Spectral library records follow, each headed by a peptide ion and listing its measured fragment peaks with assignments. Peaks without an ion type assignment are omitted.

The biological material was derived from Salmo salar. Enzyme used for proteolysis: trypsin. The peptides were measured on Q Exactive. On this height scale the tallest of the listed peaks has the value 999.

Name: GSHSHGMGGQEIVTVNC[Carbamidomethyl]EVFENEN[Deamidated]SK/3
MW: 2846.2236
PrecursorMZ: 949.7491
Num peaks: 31
173.128 58 VT-CO internal
201.124 62 VT internal
234.144 217 y2
275.080 48 NC[Carbamidomethyl] internal
349.173 62 y3
468.692 234 b10 2+
503.193 51 VNC[Carbamidomethyl]E internal
524.703 63 b11-NH3 2+
533.212 999 b11 2+
580.755 63 b12-H2O 2+
589.753 423 b12 2+
592.256 115 y5
639.288 141 b13 2+
680.805 417 b14-H2O 2+
689.810 141 b14 2+
694.272 115 b7
721.305 53 y6
730.336 112 b15-H2O 2+
808.308 50 b9
867.387 50 b17-H2O 2+
868.364 255 y7
936.380 150 b10
967.434 151 y8
1065.417 304 b11
1078.474 50 y9-H2O
1096.486 69 y9
1178.495 257 b12
1256.515 62 y10
1277.560 163 b13
1353.530 59 y11-NH3
1370.547 203 y11
P(correct): 95%

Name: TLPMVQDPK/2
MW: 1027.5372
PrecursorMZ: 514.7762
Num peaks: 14
187.144 793 a2
201.106 231 PM-CO internal
226.155 165 y2-H2O
229.100 318 PM internal
244.165 999 y2
328.168 177 PMV internal
343.161 194 VQD internal
456.227 81 PMVQ internal
474.202 71 MVQD internal
571.254 571 PMVQD internal
586.322 150 y5
717.357 124 y6
785.387 21 b7
814.412 274 y7
P(correct): 98%